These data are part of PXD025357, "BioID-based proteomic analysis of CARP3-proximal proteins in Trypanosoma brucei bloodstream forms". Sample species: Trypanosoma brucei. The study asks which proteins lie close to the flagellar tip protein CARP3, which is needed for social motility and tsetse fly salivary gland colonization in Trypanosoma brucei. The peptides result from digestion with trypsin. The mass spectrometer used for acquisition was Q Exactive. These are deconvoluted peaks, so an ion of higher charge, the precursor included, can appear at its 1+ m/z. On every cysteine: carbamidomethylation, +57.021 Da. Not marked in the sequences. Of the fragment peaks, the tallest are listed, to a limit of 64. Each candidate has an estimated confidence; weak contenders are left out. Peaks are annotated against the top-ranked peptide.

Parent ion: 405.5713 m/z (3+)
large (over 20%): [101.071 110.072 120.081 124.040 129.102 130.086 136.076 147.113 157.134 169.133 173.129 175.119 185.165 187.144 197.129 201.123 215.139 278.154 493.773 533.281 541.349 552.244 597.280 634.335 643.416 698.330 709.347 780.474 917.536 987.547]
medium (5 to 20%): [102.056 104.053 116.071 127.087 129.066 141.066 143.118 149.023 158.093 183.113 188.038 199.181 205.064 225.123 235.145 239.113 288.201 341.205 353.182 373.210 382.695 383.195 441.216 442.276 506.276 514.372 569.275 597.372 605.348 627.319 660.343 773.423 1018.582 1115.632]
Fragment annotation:
E immonium	102.056
H immonium	110.072
y1-NH3	158.093
a2	169.133
y1	175.119
b2	197.129
y2	288.201
y4	514.372
y5	643.416
y6	780.474
y7	917.536
y8	1018.582
y9	1115.632
Suggested sequence: VPTHHELLLR - confident
Mods: none | Chemical formula: C55H91N17O14 | Theoretical neutral mass: 1213.6931 Da | Error: -0.9 ppm | Explained intensity: 29% | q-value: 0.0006 | Protein: Uncharacterized protein (Tb11.01.6740, Q381S5) | Observed mass: 1213.692 Da